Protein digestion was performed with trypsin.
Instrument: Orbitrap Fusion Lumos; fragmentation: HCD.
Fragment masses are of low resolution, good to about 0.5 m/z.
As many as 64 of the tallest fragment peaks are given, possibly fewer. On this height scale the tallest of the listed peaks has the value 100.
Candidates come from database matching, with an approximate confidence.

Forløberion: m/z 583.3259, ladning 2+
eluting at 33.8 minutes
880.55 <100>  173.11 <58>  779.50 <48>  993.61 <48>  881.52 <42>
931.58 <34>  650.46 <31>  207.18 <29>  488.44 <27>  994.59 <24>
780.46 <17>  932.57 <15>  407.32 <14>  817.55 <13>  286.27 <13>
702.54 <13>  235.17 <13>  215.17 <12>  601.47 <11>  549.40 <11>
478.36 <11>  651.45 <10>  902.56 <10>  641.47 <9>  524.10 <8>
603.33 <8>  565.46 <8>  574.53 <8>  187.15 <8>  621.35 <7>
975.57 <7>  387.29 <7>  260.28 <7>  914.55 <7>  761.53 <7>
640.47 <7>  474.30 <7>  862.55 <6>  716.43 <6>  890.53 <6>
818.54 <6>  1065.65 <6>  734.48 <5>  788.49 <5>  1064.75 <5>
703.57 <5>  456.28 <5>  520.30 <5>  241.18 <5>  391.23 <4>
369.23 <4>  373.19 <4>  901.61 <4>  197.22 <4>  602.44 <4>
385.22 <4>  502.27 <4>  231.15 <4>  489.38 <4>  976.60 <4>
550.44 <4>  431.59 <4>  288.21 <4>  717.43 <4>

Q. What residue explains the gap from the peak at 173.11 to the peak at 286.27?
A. The spacing of 113.16 matches leucine or isoleucine (L/I), whose residue mass is 113.08.

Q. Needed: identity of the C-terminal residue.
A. K = lysine.

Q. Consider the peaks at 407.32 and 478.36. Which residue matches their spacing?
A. The two peaks differ by 71.04; this matches alanine (A), residue mass 71.04.

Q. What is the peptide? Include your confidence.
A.
1. TALTETAAFIK - firm

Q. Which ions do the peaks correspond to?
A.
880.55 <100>[y8+]  173.11 <58>[b2+]  779.50 <48>[y7+]  993.61 <48>[y9+]  881.52 <42>[y8+ 13C]
931.58 <34>[n/a]  650.46 <31>[y6+]  207.18 <29>[n/a]  488.44 <27>[n/a]  994.59 <24>[y9+ 13C]
780.46 <17>[y7+ 13C]  932.57 <15>[n/a]  407.32 <14>[y3+]  817.55 <13>[n/a]  286.27 <13>[b3+]
702.54 <13>[n/a]  235.17 <13>[n/a]  215.17 <12>[n/a]  601.47 <11>[n/a]  549.40 <11>[y5+]
478.36 <11>[y4+]  651.45 <10>[y6+ 13C]  902.56 <10>[n/a]  641.47 <9>[n/a]  524.10 <8>[n/a]
603.33 <8>[n/a]  565.46 <8>[n/a]  574.53 <8>[parent-H2O++]  187.15 <8>[n/a]  621.35 <7>[n/a]
975.57 <7>[y9-H2O+]  387.29 <7>[b4+]  260.28 <7>[y2+]  914.55 <7>[n/a]  761.53 <7>[y7-H2O+]
640.47 <7>[n/a]  474.30 <7>[n/a]  862.55 <6>[y8-H2O+]  716.43 <6>[n/a]  890.53 <6>[n/a]
818.54 <6>[n/a]  1065.65 <6>[n/a]  734.48 <5>[n/a]  788.49 <5>[n/a]  1064.75 <5>[y10+]
703.57 <5>[n/a]  456.28 <5>[n/a]  520.30 <5>[n/a]  241.18 <5>[n/a]  391.23 <4>[n/a]
369.23 <4>[b4-H2O+]  373.19 <4>[n/a]  901.61 <4>[n/a]  197.22 <4>[n/a]  602.44 <4>[n/a]
385.22 <4>[n/a]  502.27 <4>[n/a]  231.15 <4>[n/a]  489.38 <4>[n/a]  976.60 <4>[n/a]
550.44 <4>[y5+ 13C]  431.59 <4>[n/a]  288.21 <4>[n/a]  717.43 <4>[n/a]

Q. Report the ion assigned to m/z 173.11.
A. m/z 173.11 is assigned as b2+, that is, the first 2 residues (TA), charge 1+.

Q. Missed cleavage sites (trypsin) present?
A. No, none.

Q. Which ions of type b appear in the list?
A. b2, b3 and b4.